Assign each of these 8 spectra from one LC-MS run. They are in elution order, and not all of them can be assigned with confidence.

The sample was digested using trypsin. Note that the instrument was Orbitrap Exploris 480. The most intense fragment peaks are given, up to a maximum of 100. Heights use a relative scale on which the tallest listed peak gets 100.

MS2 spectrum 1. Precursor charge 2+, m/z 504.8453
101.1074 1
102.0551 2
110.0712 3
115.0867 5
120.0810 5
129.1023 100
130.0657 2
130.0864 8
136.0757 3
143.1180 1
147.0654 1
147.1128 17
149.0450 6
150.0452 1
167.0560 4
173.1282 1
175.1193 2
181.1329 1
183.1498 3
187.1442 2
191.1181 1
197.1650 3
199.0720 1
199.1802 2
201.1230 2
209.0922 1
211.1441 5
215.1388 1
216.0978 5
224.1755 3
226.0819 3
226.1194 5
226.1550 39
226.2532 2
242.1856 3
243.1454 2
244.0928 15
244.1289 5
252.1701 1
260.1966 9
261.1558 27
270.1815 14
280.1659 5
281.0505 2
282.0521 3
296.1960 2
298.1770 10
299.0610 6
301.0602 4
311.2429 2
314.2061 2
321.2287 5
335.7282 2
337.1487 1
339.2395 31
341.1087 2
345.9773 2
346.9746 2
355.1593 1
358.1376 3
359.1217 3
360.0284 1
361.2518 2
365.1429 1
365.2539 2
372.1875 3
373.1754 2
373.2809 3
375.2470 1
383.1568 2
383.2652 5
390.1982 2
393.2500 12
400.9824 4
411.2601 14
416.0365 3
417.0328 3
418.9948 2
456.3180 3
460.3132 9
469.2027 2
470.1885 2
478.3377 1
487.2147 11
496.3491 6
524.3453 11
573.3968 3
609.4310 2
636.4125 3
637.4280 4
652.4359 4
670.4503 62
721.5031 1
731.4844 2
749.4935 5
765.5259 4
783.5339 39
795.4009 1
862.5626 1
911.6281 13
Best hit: PKLPLSILK, firm, 99%
Assigned peaks:
m/z 147.1128: y1
m/z 260.1966: y2
m/z 373.2809: y3
m/z 460.3132: y4
m/z 573.3968: y5
m/z 670.4503: y6
m/z 335.7282: y6^2+
m/z 783.5339: y7
m/z 911.6281: y8
m/z 456.3180: y8^2+
m/z 226.1550: b2
m/z 339.2395: b3
m/z 636.4125: b6
m/z 749.4935: b7
m/z 375.2470: b7^2+
m/z 129.1023: y1-H2O
m/z 130.0864: y1-NH3
m/z 242.1856: y2-H2O
m/z 652.4359: y6-H2O
m/z 765.5259: y7-H2O
m/z 383.2652: y7-H2O^2+
m/z 321.2287: b3-H2O
m/z 731.4844: b7-H2O
m/z 311.2429: a3
m/z 173.1282: int(LS-CO)
m/z 183.1498: int(LP-CO)
m/z 201.1230: int(LS)
m/z 211.1441: int(LP)
m/z 280.1659: int(PLS-H2O)
m/z 296.1960: int(LSI-H2O)
m/z 298.1770: int(PLS)
m/z 314.2061: int(LSI)
m/z 411.2601: int(LPLS)
m/z 524.3453: int(PLSIL)
m/z 101.1074: imm K

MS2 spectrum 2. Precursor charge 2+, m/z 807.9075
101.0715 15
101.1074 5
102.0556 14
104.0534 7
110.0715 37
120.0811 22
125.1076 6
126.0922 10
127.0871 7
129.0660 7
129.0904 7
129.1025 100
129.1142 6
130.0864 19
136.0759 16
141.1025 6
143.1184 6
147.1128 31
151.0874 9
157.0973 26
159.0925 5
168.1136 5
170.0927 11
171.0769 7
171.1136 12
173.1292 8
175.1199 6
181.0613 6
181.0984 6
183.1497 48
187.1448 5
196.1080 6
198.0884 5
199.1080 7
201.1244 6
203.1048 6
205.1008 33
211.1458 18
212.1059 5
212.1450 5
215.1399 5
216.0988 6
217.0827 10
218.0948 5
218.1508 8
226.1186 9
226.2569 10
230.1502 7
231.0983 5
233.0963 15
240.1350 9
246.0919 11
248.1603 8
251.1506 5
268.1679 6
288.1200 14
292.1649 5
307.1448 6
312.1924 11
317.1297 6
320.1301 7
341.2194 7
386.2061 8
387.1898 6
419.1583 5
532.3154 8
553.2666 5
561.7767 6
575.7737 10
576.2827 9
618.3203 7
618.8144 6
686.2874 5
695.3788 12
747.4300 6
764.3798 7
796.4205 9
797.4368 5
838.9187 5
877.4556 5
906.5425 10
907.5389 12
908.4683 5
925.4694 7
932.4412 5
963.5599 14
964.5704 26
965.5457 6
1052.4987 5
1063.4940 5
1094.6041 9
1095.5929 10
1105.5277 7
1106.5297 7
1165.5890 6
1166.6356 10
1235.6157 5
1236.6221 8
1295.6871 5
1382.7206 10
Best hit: TMSEAMGPVEHLIAK at M+1, good, 90%
Assigned peaks:
m/z 147.1128: y1
m/z 218.1508: y2
m/z 906.5425: y8
m/z 963.5599: y9
m/z 1094.6041: y10
m/z 233.0963: b2
m/z 320.1301: b3
m/z 129.1025: y1-H2O
m/z 130.0864: y1-NH3
m/z 201.1244: y2-NH3
m/z 205.1008: a2
m/z 101.1074: imm K
m/z 102.0556: imm E
m/z 104.0534: imm M
m/z 110.0715: imm H
m/z 907.5389: y8 13C
m/z 964.5704: y9 13C

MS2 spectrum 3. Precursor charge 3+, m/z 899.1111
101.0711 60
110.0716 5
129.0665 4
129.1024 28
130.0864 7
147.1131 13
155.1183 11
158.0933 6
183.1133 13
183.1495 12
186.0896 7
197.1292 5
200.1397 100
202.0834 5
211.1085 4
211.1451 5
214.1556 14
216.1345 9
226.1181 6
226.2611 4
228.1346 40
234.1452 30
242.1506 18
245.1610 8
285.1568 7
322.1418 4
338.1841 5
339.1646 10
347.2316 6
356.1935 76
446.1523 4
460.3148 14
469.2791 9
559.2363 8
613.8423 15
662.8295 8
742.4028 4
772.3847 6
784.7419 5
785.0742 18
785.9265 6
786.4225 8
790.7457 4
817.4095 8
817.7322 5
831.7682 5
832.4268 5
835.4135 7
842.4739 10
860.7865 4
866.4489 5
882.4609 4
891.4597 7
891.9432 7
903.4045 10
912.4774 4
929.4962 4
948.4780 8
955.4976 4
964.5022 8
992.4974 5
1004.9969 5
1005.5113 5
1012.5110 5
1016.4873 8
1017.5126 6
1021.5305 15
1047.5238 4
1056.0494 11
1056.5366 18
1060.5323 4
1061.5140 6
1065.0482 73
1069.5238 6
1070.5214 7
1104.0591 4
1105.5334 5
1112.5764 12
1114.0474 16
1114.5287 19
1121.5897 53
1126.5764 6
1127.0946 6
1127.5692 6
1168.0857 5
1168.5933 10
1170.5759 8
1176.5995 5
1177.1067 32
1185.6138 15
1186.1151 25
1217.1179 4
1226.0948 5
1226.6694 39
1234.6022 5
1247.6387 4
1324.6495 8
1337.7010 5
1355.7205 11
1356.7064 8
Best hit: NLQISNEDLSKEPSIS(+79.97)REDLISK, fair, 80%; alternatively NLQISNEDLSKEPS(+79.97)ISREDLISK, speculative, 15%
The peaks do not settle the modification site.
Assigned peaks under the best match:
m/z 147.1131: y1
m/z 234.1452: y2
m/z 347.2316: y3
m/z 460.3148: y4
m/z 1324.6495: y11
m/z 662.8295: y11^2+
m/z 891.4597: y15^2+
m/z 1070.5214: y18^2+
m/z 1170.5759: y20^2+
m/z 1234.6022: y21^2+
m/z 228.1346: b2
m/z 356.1935: b3
m/z 469.2791: b4
m/z 1114.5287: b10
m/z 129.1024: y1-H2O
m/z 130.0864: y1-NH3
m/z 216.1345: y2-H2O
m/z 842.4739: y7-H2O
m/z 929.4962: y8-H3PO4
m/z 1226.6694: y11-H3PO4
m/z 613.8423: y11-H3PO4^2+
m/z 1355.7205: y12-H3PO4
m/z 742.4028: y13-H3PO4^2+
m/z 785.9265: y14-H3PO4^2+
m/z 882.4609: y15-H2O^2+
m/z 964.5022: y17-H3PO4^2+
m/z 1021.5305: y18-H3PO4^2+
m/z 1061.5140: y18-H2O^2+
m/z 1065.0482: y19-H3PO4^2+
m/z 1121.5897: y20-H3PO4^2+
m/z 1185.6138: y21-H3PO4^2+
m/z 1226.0948: y21-NH3^2+
m/z 211.1085: b2-NH3
m/z 338.1841: b3-H2O
m/z 339.1646: b3-NH3
m/z 1069.5238: b19-H3PO4^2+
m/z 200.1397: a2
m/z 866.4489: p-H3PO4^3+
m/z 202.0834: int(SN)
m/z 214.1556: int(LQ-CO)
m/z 242.1506: int(LQ)
m/z 446.1523: int(SNED)
m/z 101.0711: imm Q
m/z 786.4225: y14-H3PO4^2+ 13C
m/z 1186.1151: y21-H3PO4^2+ 13C

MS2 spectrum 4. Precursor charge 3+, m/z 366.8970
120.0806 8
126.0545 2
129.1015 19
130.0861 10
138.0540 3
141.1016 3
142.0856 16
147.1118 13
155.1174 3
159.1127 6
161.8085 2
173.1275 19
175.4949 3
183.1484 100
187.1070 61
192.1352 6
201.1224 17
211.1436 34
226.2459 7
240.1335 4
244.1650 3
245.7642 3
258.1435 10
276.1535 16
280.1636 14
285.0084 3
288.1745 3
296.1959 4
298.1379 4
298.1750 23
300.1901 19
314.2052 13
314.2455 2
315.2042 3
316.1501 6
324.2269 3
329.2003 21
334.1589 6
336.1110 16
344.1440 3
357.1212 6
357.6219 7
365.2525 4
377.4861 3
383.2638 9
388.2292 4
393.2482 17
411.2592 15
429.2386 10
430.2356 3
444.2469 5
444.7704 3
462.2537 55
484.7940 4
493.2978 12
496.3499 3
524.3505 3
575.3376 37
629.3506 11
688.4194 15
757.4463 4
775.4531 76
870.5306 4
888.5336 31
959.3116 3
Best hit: LPLSILK(+58.01)EK, fair, 75%; alternatively another sequence or form, speculative, 25%
Assigned peaks:
m/z 147.1118: y1
m/z 276.1535: y2
m/z 462.2537: y3
m/z 575.3376: y4
m/z 288.1745: y4^2+
m/z 688.4194: y5
m/z 775.4531: y6
m/z 388.2292: y6^2+
m/z 888.5336: y7
m/z 444.7704: y7^2+
m/z 493.2978: y8^2+
m/z 329.2003: y8^3+
m/z 211.1436: b2
m/z 324.2269: b3
m/z 411.2592: b4
m/z 129.1015: y1-H2O
m/z 130.0861: y1-NH3
m/z 258.1435: y2-H2O
m/z 444.2469: y3-H2O
m/z 757.4463: y6-H2O
m/z 870.5306: y7-H2O
m/z 393.2482: b4-H2O
m/z 183.1484: a2
m/z 383.2638: a4
m/z 173.1275: int(LS-CO)
m/z 201.1224: int(LS)
m/z 280.1636: int(PLS-H2O)
m/z 296.1959: int(LSI-H2O)
m/z 298.1379: int(K(+58.01)E-H2O)
m/z 298.1750: int(PLS)
m/z 300.1901: int(LK(+58.01))
m/z 314.2052: int(LSI)
m/z 316.1501: int(K(+58.01)E)

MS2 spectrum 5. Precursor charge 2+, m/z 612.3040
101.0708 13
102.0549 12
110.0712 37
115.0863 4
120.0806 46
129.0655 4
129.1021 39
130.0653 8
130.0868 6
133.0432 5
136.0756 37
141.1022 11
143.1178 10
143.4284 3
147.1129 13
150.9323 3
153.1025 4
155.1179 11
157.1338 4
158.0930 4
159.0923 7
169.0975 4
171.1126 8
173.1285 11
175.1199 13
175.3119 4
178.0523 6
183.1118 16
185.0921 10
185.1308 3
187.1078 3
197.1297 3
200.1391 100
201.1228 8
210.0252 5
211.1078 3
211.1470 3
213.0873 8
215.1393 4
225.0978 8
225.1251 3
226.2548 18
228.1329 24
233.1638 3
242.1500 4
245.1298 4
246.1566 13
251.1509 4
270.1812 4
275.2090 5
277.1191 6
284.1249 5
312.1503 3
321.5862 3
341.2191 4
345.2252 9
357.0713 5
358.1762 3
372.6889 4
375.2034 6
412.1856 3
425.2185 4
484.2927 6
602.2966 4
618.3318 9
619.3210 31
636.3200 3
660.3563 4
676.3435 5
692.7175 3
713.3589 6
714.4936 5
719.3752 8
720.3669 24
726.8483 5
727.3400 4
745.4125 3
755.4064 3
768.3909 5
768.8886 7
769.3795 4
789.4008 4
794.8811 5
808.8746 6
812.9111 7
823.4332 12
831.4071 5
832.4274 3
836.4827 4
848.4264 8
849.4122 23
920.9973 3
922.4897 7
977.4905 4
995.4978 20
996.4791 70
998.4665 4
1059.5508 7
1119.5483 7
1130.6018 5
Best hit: NIFETPFQ(+0.98)AR, fair, 75%; alternatively another sequence or form, speculative, 25%
Assigned peaks:
m/z 175.1199: y1
m/z 246.1566: y2
m/z 619.3210: y5
m/z 720.3669: y6
m/z 996.4791: y8
m/z 228.1329: b2
m/z 375.2034: b3
m/z 849.4122: b7
m/z 158.0930: y1-NH3
m/z 602.2966: y5-NH3
m/z 211.1078: b2-NH3
m/z 358.1762: b3-NH3
m/z 831.4071: b7-H2O
m/z 200.1391: a2
m/z 102.0549: imm E
m/z 120.0806: imm F

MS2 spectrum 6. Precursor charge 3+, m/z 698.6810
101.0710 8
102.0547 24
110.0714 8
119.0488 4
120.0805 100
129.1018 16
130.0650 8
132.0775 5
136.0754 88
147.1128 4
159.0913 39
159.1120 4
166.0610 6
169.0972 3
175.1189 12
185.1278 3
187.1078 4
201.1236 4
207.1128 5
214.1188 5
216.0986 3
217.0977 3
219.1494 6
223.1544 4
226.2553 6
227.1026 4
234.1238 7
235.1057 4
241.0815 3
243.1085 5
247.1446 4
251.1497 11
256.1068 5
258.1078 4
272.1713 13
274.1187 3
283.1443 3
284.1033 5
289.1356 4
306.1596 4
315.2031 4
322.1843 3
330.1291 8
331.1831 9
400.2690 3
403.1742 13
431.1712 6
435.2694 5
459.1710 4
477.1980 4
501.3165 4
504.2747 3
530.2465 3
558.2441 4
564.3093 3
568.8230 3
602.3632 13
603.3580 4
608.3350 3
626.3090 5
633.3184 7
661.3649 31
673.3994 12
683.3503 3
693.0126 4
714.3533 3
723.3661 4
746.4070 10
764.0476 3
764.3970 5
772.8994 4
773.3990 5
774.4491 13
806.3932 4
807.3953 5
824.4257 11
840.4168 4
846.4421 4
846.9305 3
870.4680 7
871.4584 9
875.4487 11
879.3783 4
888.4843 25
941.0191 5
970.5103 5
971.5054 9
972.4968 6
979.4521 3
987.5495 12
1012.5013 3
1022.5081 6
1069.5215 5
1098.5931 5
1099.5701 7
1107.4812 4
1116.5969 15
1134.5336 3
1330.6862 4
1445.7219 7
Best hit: FS(-18.01)WFVDDVEVNTATTKPR, fair, 75%; alternatively another sequence or form, speculative, 25%
Assigned peaks:
m/z 175.1189: y1
m/z 272.1713: y2
m/z 400.2690: y3
m/z 501.3165: y4
m/z 602.3632: y5
m/z 673.3994: y6
m/z 774.4491: y7
m/z 888.4843: y8
m/z 987.5495: y9
m/z 1116.5969: y10
m/z 608.3350: y11^2+
m/z 1330.6862: y12
m/z 1445.7219: y13
m/z 723.3661: y13^2+
m/z 772.8994: y14^2+
m/z 846.4421: y15^2+
m/z 217.0977: b2
m/z 403.1742: b3
m/z 879.3783: b7
m/z 1107.4812: b9
m/z 870.4680: y8-H2O
m/z 871.4584: y8-NH3
m/z 1098.5931: y10-H2O
m/z 1099.5701: y10-NH3
m/z 714.3533: y13-H2O^2+
m/z 764.3970: y14-NH3^2+
m/z 693.0126: p-NH3^3+
m/z 214.1188: int(VN)
m/z 216.0986: int(NT)
m/z 219.1494: int(FV-CO)
m/z 247.1446: int(FV)
m/z 256.1068: int(S(-18.01)W)
m/z 330.1291: int(VDD)
m/z 459.1710: int(DDVE)
m/z 477.1980: int(FVDD)
m/z 102.0547: imm E
m/z 120.0805: imm F
m/z 159.0913: imm W
m/z 773.3990: y14^2+ 13C

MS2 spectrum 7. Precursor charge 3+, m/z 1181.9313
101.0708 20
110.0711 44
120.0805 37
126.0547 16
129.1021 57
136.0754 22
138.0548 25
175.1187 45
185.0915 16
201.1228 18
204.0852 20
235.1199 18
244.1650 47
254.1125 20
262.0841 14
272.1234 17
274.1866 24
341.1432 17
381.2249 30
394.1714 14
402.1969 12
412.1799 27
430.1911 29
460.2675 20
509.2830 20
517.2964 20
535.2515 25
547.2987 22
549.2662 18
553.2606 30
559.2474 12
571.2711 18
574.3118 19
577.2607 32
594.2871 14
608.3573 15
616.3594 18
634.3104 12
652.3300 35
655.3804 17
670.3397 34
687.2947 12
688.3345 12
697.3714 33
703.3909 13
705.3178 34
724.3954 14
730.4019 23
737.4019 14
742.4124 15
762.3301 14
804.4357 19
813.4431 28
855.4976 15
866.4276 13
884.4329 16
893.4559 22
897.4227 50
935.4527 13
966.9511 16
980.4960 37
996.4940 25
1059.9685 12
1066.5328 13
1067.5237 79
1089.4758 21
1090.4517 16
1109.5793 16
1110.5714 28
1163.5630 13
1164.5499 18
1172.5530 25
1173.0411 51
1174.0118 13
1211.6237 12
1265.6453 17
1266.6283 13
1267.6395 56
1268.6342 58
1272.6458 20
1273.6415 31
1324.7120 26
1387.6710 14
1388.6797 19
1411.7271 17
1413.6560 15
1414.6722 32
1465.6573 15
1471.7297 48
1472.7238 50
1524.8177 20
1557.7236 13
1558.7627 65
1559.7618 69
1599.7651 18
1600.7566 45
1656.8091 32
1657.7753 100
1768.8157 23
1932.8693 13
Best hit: unknown

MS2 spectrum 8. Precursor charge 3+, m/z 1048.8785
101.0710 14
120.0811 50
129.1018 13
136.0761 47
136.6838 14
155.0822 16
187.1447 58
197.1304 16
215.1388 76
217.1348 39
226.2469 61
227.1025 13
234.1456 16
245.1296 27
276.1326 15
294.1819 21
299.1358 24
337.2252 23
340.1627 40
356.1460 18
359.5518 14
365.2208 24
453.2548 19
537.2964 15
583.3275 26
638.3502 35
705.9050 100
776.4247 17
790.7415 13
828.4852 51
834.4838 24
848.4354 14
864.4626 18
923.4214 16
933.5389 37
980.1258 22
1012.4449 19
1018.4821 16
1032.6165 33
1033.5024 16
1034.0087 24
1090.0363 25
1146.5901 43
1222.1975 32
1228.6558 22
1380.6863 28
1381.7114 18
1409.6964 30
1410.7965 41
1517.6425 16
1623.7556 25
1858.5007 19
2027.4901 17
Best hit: unknown